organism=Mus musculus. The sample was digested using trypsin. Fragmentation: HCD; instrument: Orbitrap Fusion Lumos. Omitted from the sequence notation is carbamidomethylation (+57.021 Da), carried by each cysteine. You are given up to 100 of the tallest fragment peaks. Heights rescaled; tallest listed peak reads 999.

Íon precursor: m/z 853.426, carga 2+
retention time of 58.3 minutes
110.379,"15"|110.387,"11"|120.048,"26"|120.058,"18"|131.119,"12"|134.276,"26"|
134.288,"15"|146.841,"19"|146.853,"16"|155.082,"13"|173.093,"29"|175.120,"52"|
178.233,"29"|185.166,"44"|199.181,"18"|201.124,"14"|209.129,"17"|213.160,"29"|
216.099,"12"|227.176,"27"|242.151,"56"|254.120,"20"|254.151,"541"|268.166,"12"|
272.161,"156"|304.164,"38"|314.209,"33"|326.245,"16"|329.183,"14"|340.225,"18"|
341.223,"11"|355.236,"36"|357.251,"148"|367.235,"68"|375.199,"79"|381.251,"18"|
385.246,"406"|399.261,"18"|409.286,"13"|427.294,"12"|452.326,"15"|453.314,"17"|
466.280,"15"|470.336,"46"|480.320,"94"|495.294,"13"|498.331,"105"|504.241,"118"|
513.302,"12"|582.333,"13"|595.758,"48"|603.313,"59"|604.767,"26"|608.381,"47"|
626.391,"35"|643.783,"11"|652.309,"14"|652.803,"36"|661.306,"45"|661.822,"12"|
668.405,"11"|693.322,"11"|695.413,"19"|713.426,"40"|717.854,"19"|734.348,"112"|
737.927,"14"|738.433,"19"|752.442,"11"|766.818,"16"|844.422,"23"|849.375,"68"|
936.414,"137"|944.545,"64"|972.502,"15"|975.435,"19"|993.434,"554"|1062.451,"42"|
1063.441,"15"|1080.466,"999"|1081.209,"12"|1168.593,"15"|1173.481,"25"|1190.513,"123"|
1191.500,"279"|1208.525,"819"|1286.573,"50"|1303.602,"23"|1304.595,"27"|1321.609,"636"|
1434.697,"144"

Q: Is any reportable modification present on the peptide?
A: Negative.

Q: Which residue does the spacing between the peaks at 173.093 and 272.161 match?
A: The gap equals 99.068 and corresponds to valine (V), which has a residue mass of 99.068.

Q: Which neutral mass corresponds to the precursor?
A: First m/z − 1.00728, then × 2: 1704.837 Da.

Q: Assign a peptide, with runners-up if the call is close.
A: ATVILQSGSDMVEAER (99%)

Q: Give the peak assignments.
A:
ion	m/z
b2-H2O	155.082
b2	173.093
y1	175.120
internal VI-CO	185.166
internal IL-CO	199.181
internal TV	201.124
internal VI	213.160
internal QS	216.099
internal IL	227.176
internal LQ	242.151
b3-H2O	254.151
b3	272.161
y2	304.164
internal TVI	314.209
internal VIL	326.245
internal LQS	329.183
internal ILQ	355.236
a4	357.251
b4-H2O	367.235
y3	375.199
b4	385.246
internal TVIL	427.294
a5	470.336
b5-H2O	480.320
b5	498.331
y4	504.241
y11-H2O²⁺	595.758
y5	603.313
y11²⁺	604.767
b6-H2O	608.381
b6	626.391
y12-H2O²⁺	652.309
y12-NH3²⁺	652.803
y12²⁺	661.306
b7-H2O	695.413
b7	713.426
y13²⁺	717.854
y6	734.348
b8-H2O	752.442
precursor-H2O²⁺	844.422
y7	849.375
y8	936.414
b10	972.502
y9-H2O	975.435
y9	993.434
y10-H2O	1062.451
y10-NH3	1063.441
y10	1080.466
y11-H2O	1190.513
y11-NH3	1191.500
y11	1208.525
y12-H2O	1303.602
y12-NH3	1304.595
y12	1321.609
y13	1434.697

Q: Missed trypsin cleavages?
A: No missed sites.

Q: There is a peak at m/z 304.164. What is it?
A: Peak at m/z 304.164, assigned y2: the last 2 residues (ER), charge 1+.

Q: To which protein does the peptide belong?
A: Complement C3 (C3, Q2UVX4, Bos taurus), residues 327 to 342.